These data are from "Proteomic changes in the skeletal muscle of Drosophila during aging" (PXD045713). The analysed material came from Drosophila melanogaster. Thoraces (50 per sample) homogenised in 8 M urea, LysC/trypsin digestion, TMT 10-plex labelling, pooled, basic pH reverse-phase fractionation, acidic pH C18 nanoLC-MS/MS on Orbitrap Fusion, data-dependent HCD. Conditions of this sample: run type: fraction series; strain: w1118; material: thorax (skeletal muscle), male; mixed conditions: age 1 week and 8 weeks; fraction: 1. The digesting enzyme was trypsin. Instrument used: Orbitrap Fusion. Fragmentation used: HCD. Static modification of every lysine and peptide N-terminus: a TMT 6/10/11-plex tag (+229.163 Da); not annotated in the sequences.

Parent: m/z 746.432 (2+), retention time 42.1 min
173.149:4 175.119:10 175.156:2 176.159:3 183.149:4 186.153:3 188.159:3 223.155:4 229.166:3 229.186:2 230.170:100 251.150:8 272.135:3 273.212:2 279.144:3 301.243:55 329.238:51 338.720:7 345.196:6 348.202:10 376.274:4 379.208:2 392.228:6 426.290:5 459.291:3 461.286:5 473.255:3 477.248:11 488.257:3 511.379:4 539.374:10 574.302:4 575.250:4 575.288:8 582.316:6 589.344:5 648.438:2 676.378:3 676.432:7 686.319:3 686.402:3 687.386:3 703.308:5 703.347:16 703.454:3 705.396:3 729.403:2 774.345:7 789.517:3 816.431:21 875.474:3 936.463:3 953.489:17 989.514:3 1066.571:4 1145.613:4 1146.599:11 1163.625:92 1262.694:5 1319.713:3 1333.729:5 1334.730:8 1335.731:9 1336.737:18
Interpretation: VPIHLQSAQNR (0.99)
Formula: C62[13C]4H111N20[15N]O18
Bonds covered: 8 of 10
Order not fixed by the main ion series: A8-N10
Explained peaks: 175.119 y1 | 488.257 y4 | 575.288 y5 | 703.347 y6 | 816.431 y7 | 953.489 y8 | 477.248 y8 2+ | 1066.571 y9 | 1163.625 y10 | 582.316 y10 2+ | 329.238 b1 | 426.290 b2 | 539.374 b3 | 676.432 b4 | 789.517 b5 | 459.291 b6 2+ | 272.135 y2-NH3 | 279.144 y5-H2O 2+ | 686.319 y6-NH3 | 936.463 y8-NH3 | 1145.613 y10-H2O | 1146.599 y10-NH3 | 301.243 a1 | 511.379 a3 | 648.438 a4 | 223.155 internal IH-CO | 251.150 internal IH | 348.202 internal PIH | 379.208 internal HLQ | 461.286 internal PIHL | 589.344 internal PIHLQ | 676.378 internal PIHLQS | 230.170 intact tag